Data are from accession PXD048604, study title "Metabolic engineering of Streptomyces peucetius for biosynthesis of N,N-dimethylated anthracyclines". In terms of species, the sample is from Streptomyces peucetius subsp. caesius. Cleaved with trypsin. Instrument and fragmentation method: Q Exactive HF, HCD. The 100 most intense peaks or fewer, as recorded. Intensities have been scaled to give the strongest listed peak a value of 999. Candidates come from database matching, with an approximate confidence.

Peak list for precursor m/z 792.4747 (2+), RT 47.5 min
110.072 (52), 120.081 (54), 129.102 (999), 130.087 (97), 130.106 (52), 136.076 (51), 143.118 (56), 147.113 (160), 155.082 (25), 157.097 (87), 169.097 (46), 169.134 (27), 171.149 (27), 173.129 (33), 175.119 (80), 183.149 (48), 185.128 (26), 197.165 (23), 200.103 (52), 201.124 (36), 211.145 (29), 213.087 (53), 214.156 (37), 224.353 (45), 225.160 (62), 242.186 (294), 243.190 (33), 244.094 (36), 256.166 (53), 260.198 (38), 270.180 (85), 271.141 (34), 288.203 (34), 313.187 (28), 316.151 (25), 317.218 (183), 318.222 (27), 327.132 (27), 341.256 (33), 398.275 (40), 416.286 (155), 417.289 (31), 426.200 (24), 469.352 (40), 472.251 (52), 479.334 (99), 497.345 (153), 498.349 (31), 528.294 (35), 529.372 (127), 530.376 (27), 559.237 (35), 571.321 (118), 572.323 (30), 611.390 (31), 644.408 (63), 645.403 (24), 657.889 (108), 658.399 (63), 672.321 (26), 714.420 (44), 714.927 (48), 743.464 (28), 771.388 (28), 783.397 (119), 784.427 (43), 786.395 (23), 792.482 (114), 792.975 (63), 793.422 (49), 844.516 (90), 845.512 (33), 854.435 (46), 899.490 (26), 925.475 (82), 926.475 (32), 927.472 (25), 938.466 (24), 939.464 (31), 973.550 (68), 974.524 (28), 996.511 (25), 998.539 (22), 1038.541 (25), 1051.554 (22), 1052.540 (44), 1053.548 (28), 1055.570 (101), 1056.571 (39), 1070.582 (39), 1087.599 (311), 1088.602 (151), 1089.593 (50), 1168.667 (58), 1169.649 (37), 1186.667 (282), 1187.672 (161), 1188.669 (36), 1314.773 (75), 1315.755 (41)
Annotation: 147.113 (y1 +K); 260.198 (y2 +I); 317.218 (y3 +G); 416.286 (y4 +V); 529.372 (y5 +I); 644.408 (y6 +D); 743.464 (y7 +V); 844.516 (y8 +T); 973.550 (y9 +E); 1087.599 (y10 +N); 1186.667 (y11 +V); 1314.773 (y12 +K); 657.889 (y12++); 714.420 (y13++ +L); 157.097 (b2 +GV); 270.180 (b3 +L); 398.275 (b4 +K); 497.345 (b5 +V); 611.390 (b6 +N); 1055.570 (b10); 528.294 (b10++); 1168.667 (b11 +I); 130.087 (y1-NH3); 1070.582 (y10-NH3); 1169.649 (y11-NH3); 479.334 (b5-H2O); 1038.541 (b10-NH3); 129.102 (a2); 242.186 (a3); 469.352 (a5); 173.129 (int(TV-CO)); 201.124 (int(TV)); 244.094 (int(NE)); 316.151 (int(TVD)); 341.256 (int(VLK)); 130.106 (a2 13C); 243.190 (a3 13C); 318.222 (y3 13C); 417.289 (y4 13C); 498.349 (b5 13C); 530.376 (y5 13C); 714.927 (y13++ 13C); 845.512 (y8 13C); 1056.571 (b10 13C); 1088.602 (y10 13C); 1187.672 (y11 13C); 1188.669 (y11 13C2)
Plausible peptides:
- GVLKVNETVDIVGIK [confident, 99%]
Calculated monoisotopic mass: 1582.9294 Da | Share of listed intensity explained: 67% | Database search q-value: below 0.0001 | Taxon: Streptomyces peucetius | Observed mass: 1582.935 Da | Stretches of unproven order: G1-V2